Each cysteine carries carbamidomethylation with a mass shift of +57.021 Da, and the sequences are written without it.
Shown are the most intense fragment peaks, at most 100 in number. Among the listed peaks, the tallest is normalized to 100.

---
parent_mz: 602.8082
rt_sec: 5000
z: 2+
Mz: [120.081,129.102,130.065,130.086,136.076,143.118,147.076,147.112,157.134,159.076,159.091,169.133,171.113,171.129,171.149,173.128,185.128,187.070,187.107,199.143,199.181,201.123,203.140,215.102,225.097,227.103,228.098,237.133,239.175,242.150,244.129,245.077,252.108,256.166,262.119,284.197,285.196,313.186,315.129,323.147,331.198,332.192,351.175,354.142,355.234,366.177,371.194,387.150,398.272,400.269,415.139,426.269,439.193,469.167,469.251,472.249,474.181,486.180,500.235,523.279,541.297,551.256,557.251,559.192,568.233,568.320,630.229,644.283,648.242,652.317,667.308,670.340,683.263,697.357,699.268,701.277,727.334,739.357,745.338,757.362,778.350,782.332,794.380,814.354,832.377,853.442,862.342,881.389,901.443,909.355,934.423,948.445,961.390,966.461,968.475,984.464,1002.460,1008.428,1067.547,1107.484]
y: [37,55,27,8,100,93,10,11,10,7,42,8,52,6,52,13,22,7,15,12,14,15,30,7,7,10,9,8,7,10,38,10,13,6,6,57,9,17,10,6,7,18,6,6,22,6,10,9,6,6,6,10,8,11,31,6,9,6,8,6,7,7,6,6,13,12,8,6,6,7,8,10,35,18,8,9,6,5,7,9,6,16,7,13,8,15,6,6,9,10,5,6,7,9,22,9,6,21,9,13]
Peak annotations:
| m/z | ion |
|---|---|
| 203.140 | y_2 +IA |
| 171.113 | b_2 +GI |
| 284.197 | b_3 +L |
| 355.234 | b_4 +A |
| 426.269 | b_5 +A |
| 541.297 | b_6 +D |
| 670.340 | b_7 +E |
| 185.128 | y_2-18 |
| 739.357 | b_8-18 |
| 984.464 | b_11-18 |
| 143.118 | a_2 |
| 256.166 | internal LAA |
| 371.194 | internal LAAD |
| 387.150 | internal AADE |
Candidates:
1. GILAADESTGSIA - 0.99
Molecular formula: C50H85N13O21
Calculated monoisotopic mass: 1203.5983 Da
Precursor mass error: +2.9 ppm
Explained intensity: 23%
Cleavages seen: 7 of 12
Protein match: Fructose-bisphosphate aldolase A (ALDOA, P04075)
Position in protein: 29-41
Protein's organism: Homo sapiens
Residues whose order the peaks leave open: G1-I2, S8-S11, I12-A13

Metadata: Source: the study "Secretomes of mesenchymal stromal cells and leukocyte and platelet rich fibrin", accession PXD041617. The analysed material came from Homo sapiens. Conditions of this sample: material: L-PRF conditioned medium; extract: conditioned medium, 3 kDa ultrafiltration. The sample was digested using trypsin. Note that the data were acquired on LTQ Orbitrap Elite with HCD fragmentation.